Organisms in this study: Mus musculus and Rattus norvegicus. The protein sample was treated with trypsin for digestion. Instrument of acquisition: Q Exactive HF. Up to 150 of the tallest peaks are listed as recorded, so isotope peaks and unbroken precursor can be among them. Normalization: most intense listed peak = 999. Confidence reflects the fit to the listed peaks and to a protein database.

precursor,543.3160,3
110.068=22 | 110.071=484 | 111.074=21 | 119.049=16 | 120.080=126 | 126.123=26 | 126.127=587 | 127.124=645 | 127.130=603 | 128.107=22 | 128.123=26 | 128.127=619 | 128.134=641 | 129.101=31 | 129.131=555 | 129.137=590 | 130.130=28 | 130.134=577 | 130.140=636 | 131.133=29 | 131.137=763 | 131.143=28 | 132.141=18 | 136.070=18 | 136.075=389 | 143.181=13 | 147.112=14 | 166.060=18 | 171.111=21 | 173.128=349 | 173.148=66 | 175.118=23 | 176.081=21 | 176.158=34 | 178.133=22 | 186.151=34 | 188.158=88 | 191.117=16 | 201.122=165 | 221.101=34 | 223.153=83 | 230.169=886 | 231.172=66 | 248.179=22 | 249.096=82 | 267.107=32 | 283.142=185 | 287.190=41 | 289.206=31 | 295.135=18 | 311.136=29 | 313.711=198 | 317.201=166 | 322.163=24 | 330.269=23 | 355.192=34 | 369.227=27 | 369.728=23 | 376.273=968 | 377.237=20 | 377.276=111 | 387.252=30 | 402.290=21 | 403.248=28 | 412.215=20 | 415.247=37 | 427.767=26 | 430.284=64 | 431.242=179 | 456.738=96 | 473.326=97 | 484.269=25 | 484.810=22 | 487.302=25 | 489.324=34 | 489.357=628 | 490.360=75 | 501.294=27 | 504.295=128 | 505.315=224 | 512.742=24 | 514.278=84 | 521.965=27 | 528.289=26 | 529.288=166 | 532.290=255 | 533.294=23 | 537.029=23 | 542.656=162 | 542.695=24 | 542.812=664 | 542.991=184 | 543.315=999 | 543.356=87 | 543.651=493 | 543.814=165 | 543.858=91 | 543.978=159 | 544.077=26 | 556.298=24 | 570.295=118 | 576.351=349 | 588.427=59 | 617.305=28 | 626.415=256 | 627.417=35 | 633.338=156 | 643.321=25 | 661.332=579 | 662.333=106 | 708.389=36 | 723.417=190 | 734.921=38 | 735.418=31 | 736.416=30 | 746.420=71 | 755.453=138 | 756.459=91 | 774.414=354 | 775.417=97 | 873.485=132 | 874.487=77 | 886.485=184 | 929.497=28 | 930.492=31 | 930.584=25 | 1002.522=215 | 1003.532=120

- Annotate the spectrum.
  376.273 is y1 +K[TMT6plex]; 489.357 is y2 +I; 626.415 is y3 +H; 313.711 is y3^2+; 755.453 is y4 +E; 427.767 is y5^2+ +V; 317.201 is b1 +[TMT6plex]-S; 431.242 is b2 +N; 532.290 is b3 +T; 661.332 is b4 +E; 774.414 is b5 +I; 873.485 is b6 +V; 1002.522 is b7 +E; 570.295 is b8^2+ +H; 369.227 is y4-H2O^2+; 514.278 is b3-H2O; 643.321 is b4-H2O; 289.206 is a1; 403.248 is a2; 504.295 is a3; 633.338 is a4; 746.420 is a5; 543.315 is prec^3+; 249.096 is internal EH-H2O; 267.107 is internal EH; 110.071 is H immonium; 230.169 is intact tag; 126.123 is reporter ion; 126.127 is reporter ion; 127.124 is reporter ion; 127.130 is reporter ion; 128.123 is reporter ion; 128.127 is reporter ion; 128.134 is reporter ion; 129.131 is reporter ion; 129.137 is reporter ion; 130.130 is reporter ion; 130.134 is reporter ion; 130.140 is reporter ion; 131.133 is reporter ion; 131.137 is reporter ion; 131.143 is reporter ion; 111.074 is H immonium isotope; 132.141 is reporter ion isotope; 231.172 is intact tag isotope; 369.728 is y4-H2O^2+ isotope; 377.276 is y1 isotope; 490.360 is y2 isotope; 533.294 is b3 isotope; 543.651 is prec^3+ isotope; 627.417 is y3 isotope; 662.333 is b4 isotope; 756.459 is y4 isotope; 775.417 is b5 isotope; 874.487 is b6 isotope; 1003.532 is b7 isotope

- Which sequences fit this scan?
  [TMT6plex]-SNTEIVEHIK[TMT6plex]
Confidence in the match: 0.99
Also possible: -

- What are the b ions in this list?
  b1, b2, b3, b4, b5, b6, b7 and b8.

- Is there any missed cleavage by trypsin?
  Missed sites: 0.